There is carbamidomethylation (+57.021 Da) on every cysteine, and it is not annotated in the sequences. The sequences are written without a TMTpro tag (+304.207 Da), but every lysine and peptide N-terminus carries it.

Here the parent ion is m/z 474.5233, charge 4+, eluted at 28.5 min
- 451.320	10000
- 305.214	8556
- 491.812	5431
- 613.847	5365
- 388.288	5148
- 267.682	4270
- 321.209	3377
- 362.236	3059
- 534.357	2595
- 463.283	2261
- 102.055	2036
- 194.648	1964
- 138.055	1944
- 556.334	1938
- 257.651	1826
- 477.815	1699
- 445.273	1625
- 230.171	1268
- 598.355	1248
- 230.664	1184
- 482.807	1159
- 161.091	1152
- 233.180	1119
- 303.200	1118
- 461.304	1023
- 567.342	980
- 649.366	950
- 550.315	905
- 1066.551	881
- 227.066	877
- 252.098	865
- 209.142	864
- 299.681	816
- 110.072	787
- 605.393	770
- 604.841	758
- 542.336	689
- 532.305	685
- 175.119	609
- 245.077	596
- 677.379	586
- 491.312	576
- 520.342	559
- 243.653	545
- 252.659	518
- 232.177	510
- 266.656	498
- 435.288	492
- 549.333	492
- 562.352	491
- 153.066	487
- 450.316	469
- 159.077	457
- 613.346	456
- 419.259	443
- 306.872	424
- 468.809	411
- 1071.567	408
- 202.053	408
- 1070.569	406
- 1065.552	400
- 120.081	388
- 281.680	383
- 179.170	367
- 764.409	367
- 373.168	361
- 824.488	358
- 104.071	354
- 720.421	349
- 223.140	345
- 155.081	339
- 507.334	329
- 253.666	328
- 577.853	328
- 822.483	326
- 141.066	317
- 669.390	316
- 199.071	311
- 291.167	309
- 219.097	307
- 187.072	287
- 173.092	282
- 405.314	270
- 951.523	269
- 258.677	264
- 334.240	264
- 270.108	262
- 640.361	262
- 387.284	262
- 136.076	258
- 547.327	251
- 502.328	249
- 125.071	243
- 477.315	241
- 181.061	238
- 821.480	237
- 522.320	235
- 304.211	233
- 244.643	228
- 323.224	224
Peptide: GTSKEDAM(ox)K
Conf.: near certain, 99%
Theoretical neutral mass: 1894.0651 Da
Precursor error: -0.6 ppm
Cleavages seen: 8 of 8
Protein match: Acyl-CoA-binding protein (DBI, P07108)
Precursor neutral mass: 1894.064 Da
Order not fixed by the main ion series: none
Marked peaks: imm. E at 102.055, y2-CH4SO++ at 267.682, y2-NH3++ at 291.167, y2++ at 299.681, whole tag at 305.214, a1+ at 334.240, b1+ at 362.236, a2+ at 435.288, b2-H2O+ at 445.273, y1+ at 451.320, b2+ at 463.283, b4-H2O++ at 482.807, b4++ at 491.812, a3+ at 522.320, b3-H2O+ at 532.305, y2-CH4SO+ at 534.357, b5-H2O++ at 547.327, b3+ at 550.315, b5++ at 556.334, y2+ at 598.355, b6-H2O++ at 604.841, y3-CH4SO+ at 605.393, b6++ at 613.847, b7-H2O++ at 640.361, b7++ at 649.366, y3+ at 669.390, int KED at 677.379, y4-CH4SO+ at 720.421, int SKED at 764.409

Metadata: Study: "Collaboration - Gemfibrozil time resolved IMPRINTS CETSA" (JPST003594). Sample organism: Homo sapiens. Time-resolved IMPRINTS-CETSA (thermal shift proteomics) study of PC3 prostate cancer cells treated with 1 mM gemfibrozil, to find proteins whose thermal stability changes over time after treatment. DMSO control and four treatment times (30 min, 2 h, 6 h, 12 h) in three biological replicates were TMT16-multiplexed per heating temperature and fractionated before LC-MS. The sample: strain: PC3; fraction: 12. Proteolytic enzyme: trypsin. Instrument = Q Exactive; fragmentation = HCD.